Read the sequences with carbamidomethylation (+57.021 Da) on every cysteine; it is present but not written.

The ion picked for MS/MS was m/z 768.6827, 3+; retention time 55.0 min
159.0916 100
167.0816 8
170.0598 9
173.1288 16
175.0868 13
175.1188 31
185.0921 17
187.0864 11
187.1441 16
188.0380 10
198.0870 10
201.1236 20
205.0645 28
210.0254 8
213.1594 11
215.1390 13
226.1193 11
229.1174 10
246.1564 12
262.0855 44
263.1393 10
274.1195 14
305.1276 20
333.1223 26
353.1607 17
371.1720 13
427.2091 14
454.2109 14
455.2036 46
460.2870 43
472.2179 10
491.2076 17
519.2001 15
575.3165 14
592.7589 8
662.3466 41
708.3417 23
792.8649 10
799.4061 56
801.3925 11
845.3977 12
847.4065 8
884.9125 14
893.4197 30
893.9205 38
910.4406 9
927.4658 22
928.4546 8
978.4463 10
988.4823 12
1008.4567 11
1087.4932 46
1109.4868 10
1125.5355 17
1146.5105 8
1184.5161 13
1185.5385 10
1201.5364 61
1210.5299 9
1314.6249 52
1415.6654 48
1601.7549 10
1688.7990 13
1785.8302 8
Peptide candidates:
- GM[Oxidation]GAWPSWTLNCQHSDTLAR	confident, 99%
Modified residues: oxidation on M2
Chemical formula: C98H146N30O31S2
Precursor error: +2.2 ppm
Share of listed intensity explained: 78%
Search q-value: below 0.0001
Protein's organism: Ovis aries
Neutral mass: 2303.026 Da
Order not fixed by the main ion series: G1-M2, T17-L18
Assignments: 159.0916 = imm W | 1201.5364 = y(10) | 799.4061 = y(7) | 1314.6249 = y(11) | 1415.6654 = y(12) | 1087.4932 = y(9) | 455.2036 = b(5)-CH4SO | 262.0855 = b(3) | 460.2870 = y(4) | 662.3466 = y(6) | 893.9205 = y(15)²⁺ iso1 | 175.1188 = y(1) | 893.4197 = y(15)²⁺ | 205.0645 = b(2) | 333.1223 = b(4) | 708.3417 = y(12)²⁺ | 927.4658 = y(8) | 305.1276 = a(4) | 491.2076 = a(5) | 353.1607 = int WPS-H2O | 185.0921 = int PS | 187.1441 = int TL-CO | 519.2001 = b(5) | 884.9125 = y(15)-NH3²⁺ | 274.1195 = int SW | 575.3165 = y(5) | 1184.5161 = y(10)-NH3 | 371.1720 = int WPS | 1688.7990 = y(14) | 215.1390 = int TL | 246.1564 = y(2) | 472.2179 = int PSWT | 1601.7549 = y(13) | 198.0870 = b(3)-CH4SO | 792.8649 = y(13)-NH3²⁺ | 910.4406 = y(8)-NH3 | 592.7589 = y(10)-NH3²⁺ | 167.0816 = int PS-H2O | 1785.8302 = y(15)

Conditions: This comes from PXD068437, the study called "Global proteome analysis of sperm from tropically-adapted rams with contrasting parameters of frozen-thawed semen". Sample organism: Ovis aries. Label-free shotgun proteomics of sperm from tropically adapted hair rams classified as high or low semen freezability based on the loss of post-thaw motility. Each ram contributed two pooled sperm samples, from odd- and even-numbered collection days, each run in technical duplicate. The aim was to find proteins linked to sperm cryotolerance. Digestion enzyme: trypsin. Spectra were acquired on Q Exactive Plus.